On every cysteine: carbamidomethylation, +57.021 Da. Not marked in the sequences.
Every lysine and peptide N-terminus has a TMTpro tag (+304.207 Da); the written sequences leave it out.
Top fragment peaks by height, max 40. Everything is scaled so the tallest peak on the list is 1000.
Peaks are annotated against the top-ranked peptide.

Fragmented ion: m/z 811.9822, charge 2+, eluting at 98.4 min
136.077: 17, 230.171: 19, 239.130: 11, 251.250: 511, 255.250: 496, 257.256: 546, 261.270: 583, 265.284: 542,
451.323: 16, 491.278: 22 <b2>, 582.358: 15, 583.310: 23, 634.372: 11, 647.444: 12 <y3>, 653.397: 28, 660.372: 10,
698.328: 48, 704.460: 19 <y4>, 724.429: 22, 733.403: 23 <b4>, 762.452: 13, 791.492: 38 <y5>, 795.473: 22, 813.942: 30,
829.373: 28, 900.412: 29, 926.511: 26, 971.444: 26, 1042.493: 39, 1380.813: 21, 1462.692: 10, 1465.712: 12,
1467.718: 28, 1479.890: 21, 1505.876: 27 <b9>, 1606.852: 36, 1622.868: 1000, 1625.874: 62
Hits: {"ADIEVSGPKV": 0.90}
Modifications: only the fixed ones
Monoisotopic mass: 1621.9536 Da
Share of listed intensity explained: 3%
Bond coverage: 6 of 9
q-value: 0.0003
Observed mass: 1621.950 Da
Stretches of unproven order: A1-D2, I3-E4, P8-K9

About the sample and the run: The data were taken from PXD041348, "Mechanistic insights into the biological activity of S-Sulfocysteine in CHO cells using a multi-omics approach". Species sampled: Cricetulus griseus. Proteins were subjected to digestion with trypsin. What were the spectra measured on? timsTOF Pro.